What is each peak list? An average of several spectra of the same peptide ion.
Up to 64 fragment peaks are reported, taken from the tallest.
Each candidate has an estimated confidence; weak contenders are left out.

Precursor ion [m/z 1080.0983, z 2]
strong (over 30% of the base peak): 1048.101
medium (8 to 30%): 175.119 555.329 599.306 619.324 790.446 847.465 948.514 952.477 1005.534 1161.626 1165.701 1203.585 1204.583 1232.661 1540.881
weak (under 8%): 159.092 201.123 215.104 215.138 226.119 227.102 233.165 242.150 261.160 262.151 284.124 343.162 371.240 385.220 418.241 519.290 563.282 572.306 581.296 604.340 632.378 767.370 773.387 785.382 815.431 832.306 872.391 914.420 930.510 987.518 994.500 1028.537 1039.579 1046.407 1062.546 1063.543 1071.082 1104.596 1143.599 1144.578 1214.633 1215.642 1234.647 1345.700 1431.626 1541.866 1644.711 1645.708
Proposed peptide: LRDLGGLIVIDFIDM[+15.9949]TPVR
Chance of being right: 0.90
Mods: oxidation on M15; Chemical formula: C97H163N25O28S; Monoisotopic mass: 2158.1820 Da; Explained intensity: 41%; Taxon: Escherichia coli; Residues the ladder does not order: L1-D3, L4-G5, G6-D11, F12-D14, M15-T16, P17-V18
Identified fragments: y1 175.119 | DLGG internal 343.162 | y3 371.240 | b3 385.220 | b5 555.329 | y5 619.324 | y8-CH4SO 930.510 | y8 994.500 | precursor-CH4SO(2+) 1048.101 | precursor-H2O(2+) 1071.082 | b11 1165.701 | y10-H2O 1204.583 | b14 1540.881 | b14 iso1 1541.866

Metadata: Material from Escherichia coli was analysed. Method used for fragmentation: HCD.